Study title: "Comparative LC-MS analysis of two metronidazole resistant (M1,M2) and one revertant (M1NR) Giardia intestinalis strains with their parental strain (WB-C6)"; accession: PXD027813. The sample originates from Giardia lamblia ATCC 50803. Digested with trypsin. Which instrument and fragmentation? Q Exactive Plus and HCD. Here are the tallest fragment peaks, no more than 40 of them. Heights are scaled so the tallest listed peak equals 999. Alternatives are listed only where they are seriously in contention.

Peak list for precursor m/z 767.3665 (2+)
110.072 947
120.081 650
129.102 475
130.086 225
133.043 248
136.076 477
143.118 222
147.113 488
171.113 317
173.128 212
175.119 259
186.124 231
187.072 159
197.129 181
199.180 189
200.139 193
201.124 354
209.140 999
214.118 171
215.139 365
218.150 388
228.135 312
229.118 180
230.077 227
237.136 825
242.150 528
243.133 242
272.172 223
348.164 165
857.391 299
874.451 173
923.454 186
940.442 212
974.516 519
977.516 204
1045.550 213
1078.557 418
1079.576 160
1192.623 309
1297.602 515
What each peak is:
  147.113 y1 +K
  218.150 y2 +A
  940.442 y8
  1297.602 y11 +EEV
  237.136 b2 +HV
  923.454 b8
  129.102 y1-H2O
  130.086 y1-NH3
  200.139 y2-H2O
  201.124 y2-NH3
  348.164 b3-H2O
  209.140 a2
  187.072 internal-DA
  215.139 internal-EL-CO
  229.118 internal-VE
  243.133 internal-EL
  110.072 imm H
  120.081 imm F
Candidates:
* HVEEVSELFMDAK (high, 90%)
Mods: none
Calculated mass: 1532.7181 Da
Precursor error: +0.2 ppm
Share of listed intensity explained: 55%
Bond coverage: 5 of 12
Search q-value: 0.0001
From protein: RuvB-like helicase (GL50803_009825, A8BGC8)
Protein positions: 441-453
Species: Giardia intestinalis
Order not fixed by the main ion series: H1-V2, E3-V5, S6-L8, F9-D11